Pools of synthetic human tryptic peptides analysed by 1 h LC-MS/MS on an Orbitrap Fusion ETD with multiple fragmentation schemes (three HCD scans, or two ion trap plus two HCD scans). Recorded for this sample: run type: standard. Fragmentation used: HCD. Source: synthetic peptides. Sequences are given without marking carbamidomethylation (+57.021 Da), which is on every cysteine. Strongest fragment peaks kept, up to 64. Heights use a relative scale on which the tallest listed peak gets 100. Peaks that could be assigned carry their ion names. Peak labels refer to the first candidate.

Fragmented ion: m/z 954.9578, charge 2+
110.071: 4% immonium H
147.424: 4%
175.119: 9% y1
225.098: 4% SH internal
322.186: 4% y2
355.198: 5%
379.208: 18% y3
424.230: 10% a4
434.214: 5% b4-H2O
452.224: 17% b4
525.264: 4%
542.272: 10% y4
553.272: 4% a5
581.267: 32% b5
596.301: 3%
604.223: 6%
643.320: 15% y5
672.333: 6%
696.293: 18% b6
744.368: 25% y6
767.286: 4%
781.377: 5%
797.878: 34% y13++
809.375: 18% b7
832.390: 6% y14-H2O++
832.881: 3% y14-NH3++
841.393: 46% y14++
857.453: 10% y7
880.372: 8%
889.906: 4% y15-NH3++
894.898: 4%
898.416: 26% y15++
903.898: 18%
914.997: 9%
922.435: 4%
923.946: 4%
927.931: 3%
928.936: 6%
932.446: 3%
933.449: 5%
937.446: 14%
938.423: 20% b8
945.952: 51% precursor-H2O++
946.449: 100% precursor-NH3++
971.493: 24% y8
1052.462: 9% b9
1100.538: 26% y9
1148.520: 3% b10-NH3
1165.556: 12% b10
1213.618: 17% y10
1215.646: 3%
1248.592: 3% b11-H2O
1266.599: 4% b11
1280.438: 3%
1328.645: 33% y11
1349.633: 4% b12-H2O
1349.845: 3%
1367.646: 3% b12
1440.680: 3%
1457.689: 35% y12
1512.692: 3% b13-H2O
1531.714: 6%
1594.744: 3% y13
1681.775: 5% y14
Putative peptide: INSHEDLENLTTYGFR
Estimated probability: 0.99
Mods: none | Molecular formula: C83H125N23O29 | Calculated monoisotopic mass: 1907.9014 Da | Precursor mass error: -0.2 ppm | Bond coverage: 15 of 15